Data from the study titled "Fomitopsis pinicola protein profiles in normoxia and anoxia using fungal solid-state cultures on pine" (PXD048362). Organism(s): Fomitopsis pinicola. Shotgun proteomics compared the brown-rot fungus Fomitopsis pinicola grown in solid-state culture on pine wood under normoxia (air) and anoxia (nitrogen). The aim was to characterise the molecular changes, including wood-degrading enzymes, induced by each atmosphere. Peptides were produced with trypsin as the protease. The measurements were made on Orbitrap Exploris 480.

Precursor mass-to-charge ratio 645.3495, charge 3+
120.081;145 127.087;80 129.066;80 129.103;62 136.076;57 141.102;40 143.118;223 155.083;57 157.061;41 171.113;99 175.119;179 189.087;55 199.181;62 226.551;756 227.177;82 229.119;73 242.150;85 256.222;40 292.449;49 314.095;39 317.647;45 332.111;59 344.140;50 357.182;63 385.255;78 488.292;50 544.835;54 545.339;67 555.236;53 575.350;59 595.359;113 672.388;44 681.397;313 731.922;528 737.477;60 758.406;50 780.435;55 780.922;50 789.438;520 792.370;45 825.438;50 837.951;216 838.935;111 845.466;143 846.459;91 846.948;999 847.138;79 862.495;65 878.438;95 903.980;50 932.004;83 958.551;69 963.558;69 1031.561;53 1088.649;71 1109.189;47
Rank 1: AGIDDTATTLIYTGRPLR [firm]
Modified residues: none | Formula: C84H140N24O28 | Mass error: -0.1 ppm | Explained intensity: 67% | Backbone bonds with an ion: 12 of 17 | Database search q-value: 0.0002 | Protein match: Uncharacterized protein (FOMPIDRAFT_1047406, S8EDH0) | Protein positions: 244-261 | Neutral mass: 1933.027 Da | Order not fixed by the main ion series: A7-T8, Y12-R15, P16-L17
Annotated peaks:
129.066,b2
136.076,immonium Y
143.118,int. GI-CO
171.113,int. GI
175.119,y1
199.181,int. LI-CO
227.177,int. LI
229.119,int. ID
242.150,b3
332.111,int. DDT
357.182,b4
385.255,y3
488.292,y8^2
544.835,y9^2
545.339,y9^2 13C
555.236,b6-H2O
595.359,y10^2
672.388,y12-H2O^2
681.397,y12^2
731.922,y13^2
780.435,y14-H2O^2
780.922,y14-NH3^2
789.438,y14^2
837.951,y15-H2O^2
845.466,y7-NH3
846.948,y15^2
862.495,y7
932.004,y17^2
958.551,y8-NH3
1088.649,y9